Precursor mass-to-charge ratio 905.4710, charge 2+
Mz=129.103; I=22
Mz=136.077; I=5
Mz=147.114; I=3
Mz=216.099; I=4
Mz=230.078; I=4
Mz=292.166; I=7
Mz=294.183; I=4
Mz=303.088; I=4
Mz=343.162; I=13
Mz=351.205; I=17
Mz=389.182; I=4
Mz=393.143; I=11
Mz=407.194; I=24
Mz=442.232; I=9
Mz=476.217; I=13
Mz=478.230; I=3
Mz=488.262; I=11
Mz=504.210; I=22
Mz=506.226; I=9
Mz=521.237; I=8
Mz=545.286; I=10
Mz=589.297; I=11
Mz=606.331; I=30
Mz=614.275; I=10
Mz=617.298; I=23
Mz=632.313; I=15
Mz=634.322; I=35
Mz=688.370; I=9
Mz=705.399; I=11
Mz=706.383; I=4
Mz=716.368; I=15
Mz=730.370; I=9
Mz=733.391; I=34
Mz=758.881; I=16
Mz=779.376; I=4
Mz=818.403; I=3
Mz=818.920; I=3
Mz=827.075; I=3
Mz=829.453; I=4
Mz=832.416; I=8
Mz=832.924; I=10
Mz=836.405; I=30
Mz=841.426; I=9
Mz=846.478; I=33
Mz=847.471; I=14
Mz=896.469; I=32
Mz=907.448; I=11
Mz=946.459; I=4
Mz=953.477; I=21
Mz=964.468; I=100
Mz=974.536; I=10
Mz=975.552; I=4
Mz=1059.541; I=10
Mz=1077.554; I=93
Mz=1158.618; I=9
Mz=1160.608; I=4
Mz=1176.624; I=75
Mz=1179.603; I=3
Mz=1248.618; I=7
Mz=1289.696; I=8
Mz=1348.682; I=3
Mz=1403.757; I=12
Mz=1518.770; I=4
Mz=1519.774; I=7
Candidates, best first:
1. KYDNIVIGAGFSGHGFK [very strong, 99%]
Molecular formula: C84H124N22O23; Calculated monoisotopic mass: 1808.9210 Da; Backbone bonds with an ion: 16 of 16
Annotation:
- 129.103: y1-H2O
- 136.077: immonium Y
- 147.114: y1
- 230.078: internal-DN
- 292.166: b2
- 294.183: y2
- 343.162: internal-DNI
- 351.205: y3
- 389.182: b3-H2O
- 393.143: internal-YDN
- 407.194: b3
- 442.232: internal-DNIV
- 488.262: y4
- 504.210: b4-NH3
- 506.226: internal-YDNI
- 521.237: b4
- 545.286: y5
- 606.331: a5
- 617.298: b5-NH3
- 632.313: y6
- 634.322: b5
- 705.399: a6
- 716.368: b6-NH3
- 730.370: b14++
- 733.391: b6
- 758.881: b15++
- 779.376: y7
- 818.403: y8-H2O
- 829.453: b7-NH3
- 832.416: b16++
- 832.924: b16++ M+1
- 836.405: y8
- 841.426: y16++
- 846.478: b7
- 896.469: p-H2O++
- 907.448: y9
- 946.459: y10-H2O
- 964.468: y10
- 974.536: b9
- 1059.541: y11-H2O
- 1077.554: y11
- 1158.618: y12-H2O
- 1160.608: b11-H2O
- 1176.624: y12
- 1248.618: b12-NH3
- 1289.696: y13
- 1403.757: y14
- 1518.770: y15
- 1519.774: y15 M+1

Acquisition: Material from Homo sapiens was analysed. Which fragmentation method? HCD.